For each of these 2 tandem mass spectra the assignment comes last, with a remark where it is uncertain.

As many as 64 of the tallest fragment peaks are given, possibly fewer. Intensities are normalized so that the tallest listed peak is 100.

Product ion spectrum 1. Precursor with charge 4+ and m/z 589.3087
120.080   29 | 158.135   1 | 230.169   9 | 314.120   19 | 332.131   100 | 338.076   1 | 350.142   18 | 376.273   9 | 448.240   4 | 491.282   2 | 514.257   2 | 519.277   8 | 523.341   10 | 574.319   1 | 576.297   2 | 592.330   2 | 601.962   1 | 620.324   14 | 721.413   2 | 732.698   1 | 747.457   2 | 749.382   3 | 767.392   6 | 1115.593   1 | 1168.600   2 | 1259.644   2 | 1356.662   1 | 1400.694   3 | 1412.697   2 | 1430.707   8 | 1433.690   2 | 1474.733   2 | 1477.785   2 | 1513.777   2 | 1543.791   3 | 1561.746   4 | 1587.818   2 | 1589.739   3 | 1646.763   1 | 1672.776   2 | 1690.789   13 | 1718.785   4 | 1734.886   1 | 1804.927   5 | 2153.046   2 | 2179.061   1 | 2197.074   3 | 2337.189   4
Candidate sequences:
1) [TMT6plex]-MSATFIGNSTAIQELFK[TMT6plex] with a calcium ion in place of two protons (+37.947 Da) (unlocalised) [0.90]
Marked peaks:
immonium F 120.08
b4 620.32
a14 1690.79
y2 523.34
y1 376.27
whole tag 230.17
b3 519.28
b5 767.39
b2 448.24
b14 1718.79
y10-NH3 1400.69
b5-H2O 749.38
y11 1474.73
y12 1587.82
a3 491.28
a4 592.33
y13 1734.89
y7 1115.59

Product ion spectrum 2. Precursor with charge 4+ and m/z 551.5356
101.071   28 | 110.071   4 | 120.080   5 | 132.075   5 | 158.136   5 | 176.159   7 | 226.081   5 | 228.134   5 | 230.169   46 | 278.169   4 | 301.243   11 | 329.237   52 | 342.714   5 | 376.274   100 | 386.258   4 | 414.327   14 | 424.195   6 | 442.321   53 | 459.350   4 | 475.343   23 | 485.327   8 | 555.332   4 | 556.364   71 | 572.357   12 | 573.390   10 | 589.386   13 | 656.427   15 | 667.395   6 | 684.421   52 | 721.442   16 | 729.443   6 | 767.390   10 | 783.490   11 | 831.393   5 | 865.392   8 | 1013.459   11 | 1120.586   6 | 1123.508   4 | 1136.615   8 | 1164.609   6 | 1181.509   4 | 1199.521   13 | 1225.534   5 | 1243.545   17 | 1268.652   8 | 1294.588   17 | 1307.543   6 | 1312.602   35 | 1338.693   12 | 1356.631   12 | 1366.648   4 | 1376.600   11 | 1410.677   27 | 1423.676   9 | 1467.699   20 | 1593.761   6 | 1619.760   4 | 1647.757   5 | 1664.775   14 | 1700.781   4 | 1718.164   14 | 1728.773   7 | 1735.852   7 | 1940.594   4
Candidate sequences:
1) [TMT6plex]-VINQVLTEMDGM[Oxidation]NVK[TMT6plex], carrying a calcium ion in place of two protons (+37.947 Da) at an undetermined site [0.70]
2) [TMT6plex]-VINQVLTEM[Oxidation]DGMNVK[TMT6plex], carrying a calcium ion in place of two protons (+37.947 Da) at an undetermined site [0.20]
Positional isomers that this scan does not fully resolve.
Marked peaks under the best match:
y1 376.27
b3 556.36
b2 442.32
b1 329.24
b4 684.42
whole tag 230.17
immonium Q 101.07
b10 1410.68
y2 475.34
b11 1467.70
y9-CH4SO 1243.55
a4 656.43
a2 414.33
b13-CH4SO 1664.78
y3 589.39
y3-NH3 572.36
y10-CH4SO 1356.63
b5 783.49
a1 301.24
a8 1136.62
b13 1728.77
y9 1307.54
y5-CH4SO 729.44
b8 1164.61
b4-NH3 667.40
y12 1647.76
int. IN 228.13
a13 1700.78

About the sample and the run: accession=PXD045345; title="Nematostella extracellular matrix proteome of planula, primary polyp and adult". Biological source: Nematostella vectensis. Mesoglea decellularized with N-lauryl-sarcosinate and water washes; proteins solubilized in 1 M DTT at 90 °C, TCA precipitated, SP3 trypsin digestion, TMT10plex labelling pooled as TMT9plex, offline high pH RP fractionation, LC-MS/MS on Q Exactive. Peptides were produced with trypsin as the protease. Instrument | Q Exactive.